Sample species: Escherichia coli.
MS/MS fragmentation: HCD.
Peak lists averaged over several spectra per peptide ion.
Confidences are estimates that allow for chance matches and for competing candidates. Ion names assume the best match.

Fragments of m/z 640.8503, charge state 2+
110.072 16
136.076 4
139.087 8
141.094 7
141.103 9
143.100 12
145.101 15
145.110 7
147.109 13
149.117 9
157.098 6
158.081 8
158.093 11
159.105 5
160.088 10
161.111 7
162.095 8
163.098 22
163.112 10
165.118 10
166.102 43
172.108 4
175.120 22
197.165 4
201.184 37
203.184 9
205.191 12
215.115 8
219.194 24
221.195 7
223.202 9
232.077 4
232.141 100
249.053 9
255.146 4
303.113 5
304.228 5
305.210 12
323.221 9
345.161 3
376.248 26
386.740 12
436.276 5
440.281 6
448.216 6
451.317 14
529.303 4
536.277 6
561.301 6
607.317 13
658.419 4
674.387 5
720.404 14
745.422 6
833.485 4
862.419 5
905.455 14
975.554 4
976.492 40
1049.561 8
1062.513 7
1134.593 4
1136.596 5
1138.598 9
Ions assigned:
  175.120 y1 +R
  232.141 y2 +G
  448.216 y4 +TD
  561.301 y5 +I
  674.387 y6 +L
  745.422 y7 +A
  905.455 y8 +C(cam)
  376.248 b1 +(itraq8)-A
  536.277 b2 +C(cam)
  607.317 b3 +A
  720.404 b4 +L
  833.485 b5 +I
  1049.561 b7 +TD
  158.093 y1-NH3
  215.115 y2-NH3
  345.161 internal C(cam)AL
  305.210 intact tag
Interpretation: (itraq8)-AC(cam)ALITDGR [high, 99%]
Calculated monoisotopic mass: 1279.6861 Da; Matched intensity: 35%; Species: Escherichia coli; Order taken from the database: T6-D7